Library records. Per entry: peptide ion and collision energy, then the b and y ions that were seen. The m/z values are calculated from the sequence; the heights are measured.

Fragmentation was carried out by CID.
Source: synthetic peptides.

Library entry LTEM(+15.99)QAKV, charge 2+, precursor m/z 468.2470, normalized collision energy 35
(215.139 3110) "b2"
(246.181 3110) "y2"
(317.218 889) "y3"
(344.182 222) "b3"
(361.181 889) "y6²⁺"
(409.707 6221) "b7²⁺"
(411.705 1777) "y7²⁺"
(445.277 2888) "y4"
(491.217 667) "b4"
(592.312 2000) "y5"
(619.276 889) "b5"
(690.313 7554) "b6"
(721.355 10000) "y6"
(818.408 2000) "b7"
(822.403 2222) "y7"

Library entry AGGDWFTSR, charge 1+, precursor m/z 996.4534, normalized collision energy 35
(487.194 100) "b5"
(510.267 100) "y4"
(634.262 300) "b6"
(696.346 10000) "y5"
(811.373 100) "y6"

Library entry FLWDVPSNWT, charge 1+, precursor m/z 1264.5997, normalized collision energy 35
(562.266 100) "b4"
(604.273 10000) "y5"
(661.334 900) "b5"
(703.341 400) "y6"
(818.368 200) "y7"
(845.419 200) "b7"
(959.462 1000) "b8"
(1004.447 800) "y8"
(1117.531 300) "y9"
(1145.542 3799) "b9"

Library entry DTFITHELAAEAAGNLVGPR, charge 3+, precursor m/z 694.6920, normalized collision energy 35
(272.172 500) "y2"
(329.193 2900) "y3"
(356.709 300) "y7²⁺"
(428.262 1400) "y4"
(492.267 300) "y10²⁺"
(527.786 200) "y11²⁺"
(541.346 200) "y5"
(550.275 300) "b10²⁺"
(563.304 300) "y12²⁺"
(578.282 200) "b5"
(614.796 1200) "b11²⁺"
(619.846 300) "y13²⁺"
(650.314 2800) "b12²⁺"
(655.389 600) "y6"
(684.367 600) "y14²⁺"
(685.833 2500) "b13²⁺"
(712.410 2400) "y7"
(714.344 600) "b14²⁺"
(715.341 100) "b6"
(771.365 400) "b15²⁺"
(783.447 1100) "y8"
(827.907 3601) "b16²⁺"
(854.484 800) "y9"
(877.441 10000) "b17²⁺"
(905.952 1899) "b18²⁺"
(933.497 100) "y18²⁺"
(954.479 400) "b19²⁺"
(957.468 400) "b8"
(983.527 300) "y10"
(1028.505 300) "b9"
(1099.542 400) "b10"
(1228.584 200) "b11"